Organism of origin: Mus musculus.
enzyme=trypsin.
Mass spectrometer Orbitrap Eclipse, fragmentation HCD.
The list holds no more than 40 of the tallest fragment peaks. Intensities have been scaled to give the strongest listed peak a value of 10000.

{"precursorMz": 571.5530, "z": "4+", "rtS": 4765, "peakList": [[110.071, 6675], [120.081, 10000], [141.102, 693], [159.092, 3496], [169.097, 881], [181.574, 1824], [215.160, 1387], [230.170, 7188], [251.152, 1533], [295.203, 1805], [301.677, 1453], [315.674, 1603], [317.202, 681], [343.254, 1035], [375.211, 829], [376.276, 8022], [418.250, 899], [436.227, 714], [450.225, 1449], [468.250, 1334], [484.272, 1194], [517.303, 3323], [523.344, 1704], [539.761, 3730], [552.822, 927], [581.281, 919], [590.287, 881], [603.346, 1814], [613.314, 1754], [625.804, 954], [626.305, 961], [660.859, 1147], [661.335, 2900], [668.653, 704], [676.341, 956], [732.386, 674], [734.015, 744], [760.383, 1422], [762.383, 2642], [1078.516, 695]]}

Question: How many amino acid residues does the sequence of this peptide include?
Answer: It has 15 residues.

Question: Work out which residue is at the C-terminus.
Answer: Lysine, written K.

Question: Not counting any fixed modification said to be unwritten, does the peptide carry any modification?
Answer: Yes. Present: a TMT 6/10/11-plex tag on the N-terminus and a TMT 6/10/11-plex tag on K15.

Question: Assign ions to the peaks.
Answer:
mz,ion
376.28,y1
295.20,y3^2
517.30,y7^2
552.82,y8^2
603.35,y9^2
660.86,y10^2
251.15,b2^2
315.67,b3^2
1078.52,b6
539.76,b6^2
590.29,b7^2
625.80,b8^2
484.27,b2-NH3
613.31,b3-NH3
760.38,b4-NH3
581.28,b7-H2O^2
141.10,internal AP-CO
169.10,internal AP
120.08,Imm-F
159.09,Imm-W
230.17,whole tag
626.31,b8^2 M+1

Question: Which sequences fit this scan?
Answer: (+229.16)-RDEFWDTAPAFEGRK(+229.16) [0.99]

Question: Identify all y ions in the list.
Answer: y1, y3, y7, y8, y9 and y10.

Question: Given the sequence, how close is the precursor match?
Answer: Theory gives m/z 571.5535; the error is then -0.9 ppm.